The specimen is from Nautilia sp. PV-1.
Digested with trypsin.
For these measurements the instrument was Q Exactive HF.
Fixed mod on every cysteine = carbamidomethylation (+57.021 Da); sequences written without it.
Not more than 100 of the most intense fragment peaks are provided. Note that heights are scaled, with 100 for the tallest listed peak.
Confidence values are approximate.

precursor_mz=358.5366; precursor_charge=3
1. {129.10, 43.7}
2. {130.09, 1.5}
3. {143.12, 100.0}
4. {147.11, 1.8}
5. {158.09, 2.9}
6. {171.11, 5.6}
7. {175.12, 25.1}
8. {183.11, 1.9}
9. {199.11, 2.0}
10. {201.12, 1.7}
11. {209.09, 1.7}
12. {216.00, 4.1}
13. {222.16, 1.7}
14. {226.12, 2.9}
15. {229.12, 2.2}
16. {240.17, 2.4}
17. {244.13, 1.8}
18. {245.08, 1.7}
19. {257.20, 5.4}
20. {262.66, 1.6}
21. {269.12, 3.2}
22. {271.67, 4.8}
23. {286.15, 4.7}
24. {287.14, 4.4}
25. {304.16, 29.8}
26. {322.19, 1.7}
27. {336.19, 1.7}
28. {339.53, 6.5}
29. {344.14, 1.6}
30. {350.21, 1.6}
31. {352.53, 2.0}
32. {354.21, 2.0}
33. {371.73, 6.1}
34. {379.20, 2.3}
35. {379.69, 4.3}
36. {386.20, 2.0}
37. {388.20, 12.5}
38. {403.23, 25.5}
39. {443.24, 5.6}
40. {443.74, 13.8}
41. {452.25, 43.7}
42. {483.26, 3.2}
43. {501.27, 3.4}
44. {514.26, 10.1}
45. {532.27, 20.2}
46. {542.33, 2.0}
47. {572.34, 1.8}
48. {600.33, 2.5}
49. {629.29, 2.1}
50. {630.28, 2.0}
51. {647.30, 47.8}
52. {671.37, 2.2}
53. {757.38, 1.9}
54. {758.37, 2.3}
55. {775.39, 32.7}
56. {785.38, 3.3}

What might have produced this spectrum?
GIKKDEVER
P(correct): 0.99

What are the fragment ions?
y1 175.12; y2 304.16; y3 403.23; y4 532.27; y5 647.30; y6 775.39; y6 2+ 388.20; y7 2+ 452.25; y8 3+ 339.53; b2 171.11; b5 542.33; b5 2+ 271.67; b6 671.37; b6 2+ 336.19; y1-NH3 158.09; y2-H2O 286.15; y2-NH3 287.14; y3-NH3 386.20; y4-H2O 514.26; y5-H2O 629.29; y5-NH3 630.28; y6-H2O 757.38; y6-NH3 758.37; y6-H2O 2+ 379.20; y6-NH3 2+ 379.69; y7-H2O 2+ 443.24; y7-NH3 2+ 443.74; b5-H2O 2+ 262.66; a2 143.12; parent-H2O 3+ 352.53; int. EV-CO 201.12; int. EV 229.12; int. KD 244.13; int. DE 245.08; int. KK 257.20; int. DEV 344.14; int. KKDE 501.27